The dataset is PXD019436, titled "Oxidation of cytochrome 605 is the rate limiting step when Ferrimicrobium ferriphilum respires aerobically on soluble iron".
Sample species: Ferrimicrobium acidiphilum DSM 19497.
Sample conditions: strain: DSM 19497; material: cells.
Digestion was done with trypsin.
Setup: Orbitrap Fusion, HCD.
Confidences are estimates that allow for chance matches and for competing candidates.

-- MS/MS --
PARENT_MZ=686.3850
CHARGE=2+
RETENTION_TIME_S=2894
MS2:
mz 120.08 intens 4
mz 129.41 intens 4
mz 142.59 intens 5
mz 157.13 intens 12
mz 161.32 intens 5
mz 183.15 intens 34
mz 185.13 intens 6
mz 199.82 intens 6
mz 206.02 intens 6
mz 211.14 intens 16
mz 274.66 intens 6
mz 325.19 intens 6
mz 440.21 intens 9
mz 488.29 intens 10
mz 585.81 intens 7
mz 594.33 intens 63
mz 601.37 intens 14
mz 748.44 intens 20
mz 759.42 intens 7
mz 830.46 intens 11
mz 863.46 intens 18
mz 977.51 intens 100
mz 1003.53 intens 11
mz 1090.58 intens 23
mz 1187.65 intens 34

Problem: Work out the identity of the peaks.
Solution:
Imm-F	120.08
a2	157.13
int(LP-28)	183.15
b2	185.13
int(LP)	211.14
int(PIN)	325.19
int(PIND)	440.21
y4	488.29
y10-17^2+	585.81
y10^2+	594.33
y5	601.37
y6	748.44
y7	863.46
y8	977.51
y9	1090.58
y10	1187.65

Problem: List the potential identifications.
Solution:
* ALPINDFLELAR	0.99

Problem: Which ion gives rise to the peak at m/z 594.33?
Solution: Assignment for m/z 594.33: y10^2+, i.e. the last 10 residues (PINDFLELAR), charge 2+.

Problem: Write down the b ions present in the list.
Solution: b2.

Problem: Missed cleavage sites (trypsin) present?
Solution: Zero.

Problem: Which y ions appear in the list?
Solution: y4, y5, y6, y7, y8, y9 and y10.